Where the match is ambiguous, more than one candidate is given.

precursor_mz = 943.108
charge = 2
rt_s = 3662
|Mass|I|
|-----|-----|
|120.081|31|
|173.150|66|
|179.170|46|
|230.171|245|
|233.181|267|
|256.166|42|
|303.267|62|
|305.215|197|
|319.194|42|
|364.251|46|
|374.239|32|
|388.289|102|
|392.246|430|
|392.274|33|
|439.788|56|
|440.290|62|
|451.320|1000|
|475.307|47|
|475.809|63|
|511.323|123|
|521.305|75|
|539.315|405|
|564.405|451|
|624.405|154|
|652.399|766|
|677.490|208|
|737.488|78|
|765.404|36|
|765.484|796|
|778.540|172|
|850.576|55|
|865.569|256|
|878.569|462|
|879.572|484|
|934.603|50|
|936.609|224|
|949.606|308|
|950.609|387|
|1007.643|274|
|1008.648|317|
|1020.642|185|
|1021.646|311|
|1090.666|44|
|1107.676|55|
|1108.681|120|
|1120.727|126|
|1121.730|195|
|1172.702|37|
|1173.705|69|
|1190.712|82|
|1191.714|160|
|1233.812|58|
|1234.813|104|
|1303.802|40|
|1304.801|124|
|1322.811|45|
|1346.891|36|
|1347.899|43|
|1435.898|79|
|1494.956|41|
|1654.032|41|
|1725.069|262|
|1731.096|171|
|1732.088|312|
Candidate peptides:
1. [TMTpro]-SFLLLAASTLLK[TMTpro] | 0.99
Chemical formula: C77[13C]14H155N15[15N]4O22
Calculated mass: 1884.1945 Da
Share of listed intensity explained: 68%
Cleavages seen: 11 of 11
Taxon: Homo sapiens
Precursor neutral mass: 1884.201 Da
Residues the ladder does not order: none
Fragment matches: 451.320 (y1), 564.405 (y2), 677.490 (y3), 778.540 (y4), 865.569 (y5), 936.609 (y6), 1007.643 (y7), 1120.727 (y8), 1233.812 (y9), 1346.891 (y10), 392.246 (b1), 539.315 (b2), 652.399 (b3), 765.484 (b4), 878.569 (b5), 949.606 (b6), 1020.642 (b7), 1107.676 (b8), 521.305 (b2-H2O), 1190.712 (b9-H2O), 1303.802 (b10-H2O), 364.251 (a1), 511.323 (a2), 624.405 (a3), 737.488 (a4), 850.576 (a5), 256.166 (int(LAA)), 120.081 (immonium F), 305.215 (intact tag), 879.572 (b5 isotope), 1008.648 (y7 isotope), 1347.899 (y10 isotope)

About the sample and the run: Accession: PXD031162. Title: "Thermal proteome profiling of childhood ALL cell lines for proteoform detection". The material is from Homo sapiens. Recorded for this sample: material: cells; health: childhood B cell precursor acute lymphoblastic leukemia; extract: soluble protein after heat treatment; fraction: 56. Proteolysis was carried out with trypsin. Mass spectrometer Q Exactive HF, fragmentation HCD.